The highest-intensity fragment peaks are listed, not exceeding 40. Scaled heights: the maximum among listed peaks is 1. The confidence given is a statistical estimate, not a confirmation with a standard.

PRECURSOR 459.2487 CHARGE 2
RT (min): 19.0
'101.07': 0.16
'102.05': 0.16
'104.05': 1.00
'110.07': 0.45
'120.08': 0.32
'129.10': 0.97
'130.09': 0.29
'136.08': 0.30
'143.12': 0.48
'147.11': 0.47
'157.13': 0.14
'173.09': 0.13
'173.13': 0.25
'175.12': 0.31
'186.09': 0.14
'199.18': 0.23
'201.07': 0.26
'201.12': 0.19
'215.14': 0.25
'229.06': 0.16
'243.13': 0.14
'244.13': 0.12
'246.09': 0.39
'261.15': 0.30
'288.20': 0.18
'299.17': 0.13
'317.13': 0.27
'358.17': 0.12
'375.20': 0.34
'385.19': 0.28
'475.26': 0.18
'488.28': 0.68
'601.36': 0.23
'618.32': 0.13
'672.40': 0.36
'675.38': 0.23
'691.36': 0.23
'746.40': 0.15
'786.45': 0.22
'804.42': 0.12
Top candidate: MNAILNNK
Probability: 0.99
Monoisotopic mass: 916.4800 Da
Precursor error: +3.1 ppm
Bonds covered: 7 of 7
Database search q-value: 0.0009
From protein: Bleomycin hydrolase (LOC116295917, A0A6P8I4L2)
Residues: 182-189
Neutral mass: 916.483 Da
What each peak is: y1 at 147.11, y2 at 261.15, y3 at 375.20, y4 at 488.28, y5 at 601.36, y6 at 672.40, y7 at 786.45, b2 at 246.09, b3 at 317.13, y1-H2O at 129.10, y1-NH3 at 130.09, y2-NH3 at 244.13, y3-NH3 at 358.17, b2-NH3 at 229.06, int NA at 186.09, int NAI at 299.17, imm M at 104.05

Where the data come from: Sample from Actinia fragacea. Sample conditions: extract: SDT buffer protein extract, trypsin digest. Cleaved with trypsin. Mass spectrometer used: Q Exactive HF.